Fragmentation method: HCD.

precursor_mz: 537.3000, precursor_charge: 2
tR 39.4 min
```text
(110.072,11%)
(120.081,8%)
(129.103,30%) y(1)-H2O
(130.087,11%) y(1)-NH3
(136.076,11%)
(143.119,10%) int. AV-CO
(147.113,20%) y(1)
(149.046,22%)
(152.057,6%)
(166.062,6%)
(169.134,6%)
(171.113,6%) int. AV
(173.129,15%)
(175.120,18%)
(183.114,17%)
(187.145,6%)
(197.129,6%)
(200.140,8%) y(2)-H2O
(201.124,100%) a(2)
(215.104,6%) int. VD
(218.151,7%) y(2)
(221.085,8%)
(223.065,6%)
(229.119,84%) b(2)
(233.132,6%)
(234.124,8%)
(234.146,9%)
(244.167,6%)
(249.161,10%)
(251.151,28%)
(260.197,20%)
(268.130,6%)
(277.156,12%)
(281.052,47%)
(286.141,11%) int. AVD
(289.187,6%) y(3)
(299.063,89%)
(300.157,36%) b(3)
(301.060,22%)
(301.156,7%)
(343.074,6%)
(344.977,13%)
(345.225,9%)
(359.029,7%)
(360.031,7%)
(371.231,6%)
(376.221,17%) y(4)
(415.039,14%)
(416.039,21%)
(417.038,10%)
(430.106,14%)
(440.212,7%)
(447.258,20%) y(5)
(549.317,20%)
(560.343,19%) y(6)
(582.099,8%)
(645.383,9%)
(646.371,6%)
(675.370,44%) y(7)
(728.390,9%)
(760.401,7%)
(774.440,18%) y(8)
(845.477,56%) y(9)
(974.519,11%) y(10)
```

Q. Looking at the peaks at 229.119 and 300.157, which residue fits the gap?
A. Difference 71.038, in line with alanine (A) (residue mass 71.037).

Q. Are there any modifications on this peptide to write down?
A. None.

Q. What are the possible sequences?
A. VEAVDIASAAK [0.99]

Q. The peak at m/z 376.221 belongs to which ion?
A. The peak at m/z 376.221 is assigned to y(4), which represents the last 4 residues (SAAK), charge 1+.

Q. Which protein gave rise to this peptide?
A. WD repeat-containing protein 46 (WDR46, O15213), residues 177 to 187.

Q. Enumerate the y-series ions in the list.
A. y1, y2, y3, y4, y5, y6, y7, y8, y9 and y10.

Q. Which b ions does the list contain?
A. b2 and b3.